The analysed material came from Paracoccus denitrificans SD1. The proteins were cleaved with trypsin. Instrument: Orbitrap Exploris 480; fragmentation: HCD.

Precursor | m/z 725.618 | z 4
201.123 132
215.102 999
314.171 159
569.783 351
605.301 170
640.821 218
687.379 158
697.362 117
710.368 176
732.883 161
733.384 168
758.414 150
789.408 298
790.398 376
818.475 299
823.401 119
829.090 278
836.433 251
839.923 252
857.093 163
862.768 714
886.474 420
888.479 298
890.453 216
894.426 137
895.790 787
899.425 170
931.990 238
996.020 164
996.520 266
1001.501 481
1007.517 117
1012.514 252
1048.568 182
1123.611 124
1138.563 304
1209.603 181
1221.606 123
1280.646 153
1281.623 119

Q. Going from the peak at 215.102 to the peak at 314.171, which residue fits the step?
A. A residue mass of 99.068, that of valine (V), matches the observed gap of 99.069.

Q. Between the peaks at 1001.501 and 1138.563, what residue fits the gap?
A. The gap amounts to 137.062; the matching residue is histidine (H) at residue mass 137.059.

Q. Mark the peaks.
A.
687.379	y6+
758.414	y7+ +A
886.474	y9+ +GA
1001.501	y10+ +D
1138.563	y11+ +H
569.783	y11++
1209.603	y12+ +A
605.301	y12++
1280.646	y13+ +A
640.821	y13++
697.362	y14++ +I
732.883	y15++ +A
790.398	y16++ +D
839.923	y17++ +V
931.990	y19++ +AI
996.020	y20++ +Q
829.090	y24+++
862.768	y25+++ +T
895.790	y26+++ +V
215.102	b2+ +DV
314.171	b3+ +V
1221.606	b11+
201.123	internal-VT
733.384	y15++ iso1
996.520	y20++ iso1

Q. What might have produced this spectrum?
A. DVVTLDEHQAIVDAIAAHDGAAAEQALR
Posterior probability: 99%

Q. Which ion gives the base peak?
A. That peak, m/z 215.102, is b2+: the first 2 residues (DV), charge 1+.

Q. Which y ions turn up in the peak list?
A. y6, y7, y9, y10, y11, y12, y13, y14, y15, y16, y17, y19, y20, y24, y25 and y26.

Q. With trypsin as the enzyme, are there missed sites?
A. Zero missed sites.